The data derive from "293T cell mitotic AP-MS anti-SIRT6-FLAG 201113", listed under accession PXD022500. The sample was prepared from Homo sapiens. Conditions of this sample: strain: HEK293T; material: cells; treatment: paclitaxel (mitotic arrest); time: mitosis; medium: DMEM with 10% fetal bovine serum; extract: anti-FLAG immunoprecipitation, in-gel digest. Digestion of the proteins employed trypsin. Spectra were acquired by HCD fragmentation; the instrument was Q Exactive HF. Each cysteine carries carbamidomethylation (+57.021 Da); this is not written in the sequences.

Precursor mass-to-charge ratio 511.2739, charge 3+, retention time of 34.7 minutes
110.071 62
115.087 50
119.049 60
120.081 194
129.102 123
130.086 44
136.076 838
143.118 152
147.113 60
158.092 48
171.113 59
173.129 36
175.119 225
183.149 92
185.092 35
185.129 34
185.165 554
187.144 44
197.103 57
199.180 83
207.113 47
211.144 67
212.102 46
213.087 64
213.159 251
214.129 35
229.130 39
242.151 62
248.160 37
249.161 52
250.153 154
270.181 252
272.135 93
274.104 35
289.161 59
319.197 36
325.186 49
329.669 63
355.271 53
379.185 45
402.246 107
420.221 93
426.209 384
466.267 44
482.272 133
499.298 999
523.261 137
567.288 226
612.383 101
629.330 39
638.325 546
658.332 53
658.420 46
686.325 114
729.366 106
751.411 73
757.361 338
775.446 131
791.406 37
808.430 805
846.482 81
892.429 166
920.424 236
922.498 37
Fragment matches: 175.119 -> y1, 289.161 -> y2, 402.246 -> y3, 499.298 -> y4, 250.153 -> y4++, 612.383 -> y5, 775.446 -> y6, 846.482 -> y7, 214.129 -> b2, 426.209 -> b4, 523.261 -> b5, 686.325 -> b6, 757.361 -> b7, 379.185 -> b7++, 920.424 -> b8, 158.092 -> y1-NH3, 272.135 -> y2-NH3, 482.272 -> y4-NH3, 197.103 -> b2-NH3, 658.332 -> a6, 729.366 -> a7, 892.429 -> a8, 183.149 -> internal IP-CO, 185.092 -> internal PD-CO, 211.144 -> internal IP, 213.087 -> internal PD, 325.186 -> internal PLN, 136.076 -> Imm-Y
Call: GRPDPYAYIPLNR 99%
PTMs: none
Formula: C70H106N20O19
Error: +3.6 ppm
Cleavages seen: 10 of 12
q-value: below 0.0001
Species: Homo sapiens